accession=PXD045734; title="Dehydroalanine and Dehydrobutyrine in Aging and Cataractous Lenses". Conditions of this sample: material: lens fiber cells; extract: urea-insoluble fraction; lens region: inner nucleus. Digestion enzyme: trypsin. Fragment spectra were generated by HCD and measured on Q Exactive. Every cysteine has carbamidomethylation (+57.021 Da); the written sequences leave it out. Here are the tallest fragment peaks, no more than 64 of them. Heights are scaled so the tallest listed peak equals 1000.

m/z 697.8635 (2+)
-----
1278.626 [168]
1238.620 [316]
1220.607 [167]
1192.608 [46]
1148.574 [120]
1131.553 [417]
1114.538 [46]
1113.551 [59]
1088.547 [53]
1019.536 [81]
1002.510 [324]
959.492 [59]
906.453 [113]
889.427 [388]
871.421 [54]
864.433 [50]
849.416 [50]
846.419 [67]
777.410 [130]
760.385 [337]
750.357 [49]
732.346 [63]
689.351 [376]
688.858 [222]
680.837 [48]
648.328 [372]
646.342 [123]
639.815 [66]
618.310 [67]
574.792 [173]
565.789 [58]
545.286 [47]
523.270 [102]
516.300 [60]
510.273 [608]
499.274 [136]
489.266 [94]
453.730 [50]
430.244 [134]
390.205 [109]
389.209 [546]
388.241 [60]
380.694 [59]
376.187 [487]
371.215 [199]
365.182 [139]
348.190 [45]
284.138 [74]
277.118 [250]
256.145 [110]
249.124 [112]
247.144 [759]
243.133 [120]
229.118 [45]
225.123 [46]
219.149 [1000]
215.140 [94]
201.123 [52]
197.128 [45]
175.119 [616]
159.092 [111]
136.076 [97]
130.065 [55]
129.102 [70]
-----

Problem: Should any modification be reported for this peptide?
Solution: No, nothing to report.

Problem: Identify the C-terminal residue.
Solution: The residue is arginine (R).

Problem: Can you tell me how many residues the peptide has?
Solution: 11 residues in total.

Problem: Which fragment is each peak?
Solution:
y1	175.119
y3	388.241
y4	516.300
y6	777.410
y6++	389.209
y7	906.453
y7++	453.730
y8	1019.536
y8++	510.273
y9	1148.574
y9++	574.792
y10++	648.328
b2	247.144
b3	376.187
b4	489.266
b5	618.310
b10	1220.607
y3-NH3	371.215
y4-NH3	499.274
y5-NH3	646.342
y6-NH3	760.385
y6-NH3++	380.694
y7-NH3	889.427
y8-NH3	1002.510
y9-NH3	1131.553
y9-H2O++	565.789
y10-NH3	1278.626
y10-NH3++	639.815
a2	219.149
a3	348.190
a10	1192.608
p-H2O++	688.858
p-NH3++	689.351
int EL-CO	215.140
int EL-H2O	225.123
int EL	243.133
int FE-CO	249.124
int FE	277.118
int FEL	390.205

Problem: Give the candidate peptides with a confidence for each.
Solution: VFELENFQGRR
Conf.: 0.99

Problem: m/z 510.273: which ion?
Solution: m/z 510.273 is y8++: the last 8 residues (LENFQGRR), charge 2+.

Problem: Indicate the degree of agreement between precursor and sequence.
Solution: The error is +1.6 ppm relative to the theoretical m/z of 697.8624.

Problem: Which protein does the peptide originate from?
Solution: Beta-crystallin B1 (CRYBB1, P53674), residues 63 to 73.

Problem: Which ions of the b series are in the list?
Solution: b2, b3, b4, b5 and b10.